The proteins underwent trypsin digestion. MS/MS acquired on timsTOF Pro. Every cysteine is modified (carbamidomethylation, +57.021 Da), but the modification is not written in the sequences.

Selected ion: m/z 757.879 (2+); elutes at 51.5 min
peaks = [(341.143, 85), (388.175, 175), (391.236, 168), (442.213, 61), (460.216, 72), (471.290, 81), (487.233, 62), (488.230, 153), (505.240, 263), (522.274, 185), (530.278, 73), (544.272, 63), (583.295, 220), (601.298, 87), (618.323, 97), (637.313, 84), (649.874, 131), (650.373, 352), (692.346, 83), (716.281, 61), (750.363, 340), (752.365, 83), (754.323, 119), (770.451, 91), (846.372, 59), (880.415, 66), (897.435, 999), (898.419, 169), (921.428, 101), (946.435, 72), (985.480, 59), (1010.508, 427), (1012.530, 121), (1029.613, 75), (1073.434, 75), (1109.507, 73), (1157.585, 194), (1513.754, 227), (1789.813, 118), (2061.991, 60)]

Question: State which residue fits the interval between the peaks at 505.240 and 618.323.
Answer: For a gap of 113.083, the match is leucine or isoleucine (L/I), with residue mass 113.084.

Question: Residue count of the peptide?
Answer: Residues: 13.

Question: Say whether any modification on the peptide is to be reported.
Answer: None to report.

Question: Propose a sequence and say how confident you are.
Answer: GSVNFIFNNMPFK
Est. probability: 0.99
Other contenders: none close

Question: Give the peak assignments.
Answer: y3 = 391.236, y4 = 522.274, y6 = 750.363, y7 = 897.435, y8 = 1010.508, y9 = 1157.585, b5 = 505.240, b6 = 618.323, y7-NH3 = 880.415, b4-NH3 = 341.143, b5-H2O = 487.233, b6-NH3 = 601.298